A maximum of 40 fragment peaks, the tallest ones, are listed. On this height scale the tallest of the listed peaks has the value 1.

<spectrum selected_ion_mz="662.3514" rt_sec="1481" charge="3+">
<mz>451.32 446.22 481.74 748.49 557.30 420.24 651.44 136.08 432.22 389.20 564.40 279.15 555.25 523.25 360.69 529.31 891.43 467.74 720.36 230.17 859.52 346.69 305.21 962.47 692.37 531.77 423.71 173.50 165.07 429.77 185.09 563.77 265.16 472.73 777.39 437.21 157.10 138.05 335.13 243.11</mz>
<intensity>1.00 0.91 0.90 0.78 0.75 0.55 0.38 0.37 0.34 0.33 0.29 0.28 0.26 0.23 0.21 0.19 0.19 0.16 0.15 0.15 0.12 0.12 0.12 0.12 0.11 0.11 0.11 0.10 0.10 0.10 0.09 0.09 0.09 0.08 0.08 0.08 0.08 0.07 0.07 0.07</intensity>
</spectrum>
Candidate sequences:
  (tmtpro)-DHYGNAM(ox)QPSIK(tmtpro): 99%
Formula: C74[13C]14H139N19[15N]4O26S; Matched intensity: 84%; Cleavages seen: 11 of 11
Ion assignments: y1 451.32, b5++ 446.22, b6++ 481.74, y4 748.49, b2 557.30, b1 420.24, y3 651.44, imm Y 136.08, b4++ 389.20, y2 564.40, b2++ 279.15, b7++ 555.25, b3++ 360.69, a2 529.31, b5 891.43, b3 720.36, y5-NH3 859.52, intact tag 305.21, b6 962.47, a3 692.37, y5-H2O++ 429.77, PS internal 185.09, b6-H2O++ 472.73, b4 777.39, b5-H2O++ 437.21, PS-CO internal 157.10, YGN internal 335.13, GNA internal 243.11

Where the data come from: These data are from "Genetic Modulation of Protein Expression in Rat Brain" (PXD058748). The sample originates from Rattus norvegicus. Sample details: material: whole brain. Digestion was done with trypsin. Peptides were fragmented with HCD and the spectra were recorded on Orbitrap Fusion.